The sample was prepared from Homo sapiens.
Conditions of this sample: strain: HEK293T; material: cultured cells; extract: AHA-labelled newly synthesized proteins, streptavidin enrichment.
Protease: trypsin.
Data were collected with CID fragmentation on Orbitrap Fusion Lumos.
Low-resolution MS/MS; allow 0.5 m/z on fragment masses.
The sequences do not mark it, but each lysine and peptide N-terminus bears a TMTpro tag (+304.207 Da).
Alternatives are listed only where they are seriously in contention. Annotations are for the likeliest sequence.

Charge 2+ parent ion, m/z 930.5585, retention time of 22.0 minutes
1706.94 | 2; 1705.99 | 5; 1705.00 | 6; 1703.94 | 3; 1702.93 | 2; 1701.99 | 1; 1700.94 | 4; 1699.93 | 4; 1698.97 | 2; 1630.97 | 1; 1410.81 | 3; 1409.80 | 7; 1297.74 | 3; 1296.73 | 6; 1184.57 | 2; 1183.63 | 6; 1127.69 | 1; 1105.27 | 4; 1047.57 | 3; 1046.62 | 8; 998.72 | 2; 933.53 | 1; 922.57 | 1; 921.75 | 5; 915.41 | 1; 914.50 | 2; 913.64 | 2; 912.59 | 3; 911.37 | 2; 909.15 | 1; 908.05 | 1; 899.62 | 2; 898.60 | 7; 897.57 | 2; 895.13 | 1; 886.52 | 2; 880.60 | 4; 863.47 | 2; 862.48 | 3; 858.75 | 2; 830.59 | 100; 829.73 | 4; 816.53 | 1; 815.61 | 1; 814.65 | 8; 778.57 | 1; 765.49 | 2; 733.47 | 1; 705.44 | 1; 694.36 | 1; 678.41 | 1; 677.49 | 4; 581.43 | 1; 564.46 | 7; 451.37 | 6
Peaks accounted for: 451.37 y1, 564.46 y2, 677.49 y3, 678.41 y3 M+1, 814.65 y4, 815.61 y4 M+1, 862.48 b6, 863.47 b6 M+1, 921.75 precursor-H2O²⁺, 933.53 b7, 998.72 y6, 1046.62 b8, 1047.57 b8 M+1, 1183.63 b9, 1184.57 b9 M+1, 1296.73 b10, 1297.74 b10 M+1, 1409.80 b11, 1410.81 b11 M+1
Call: GSGNLEAIHIIK (prob. 0.99)
PTMs: only the fixed ones; Monoisotopic mass: 1859.1126 Da; Mass error: -5.4 ppm; Explained intensity: 31%; Backbone bonds with an ion: 6 of 11; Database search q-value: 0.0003; Organism: Homo sapiens; Precursor neutral mass: 1859.102 Da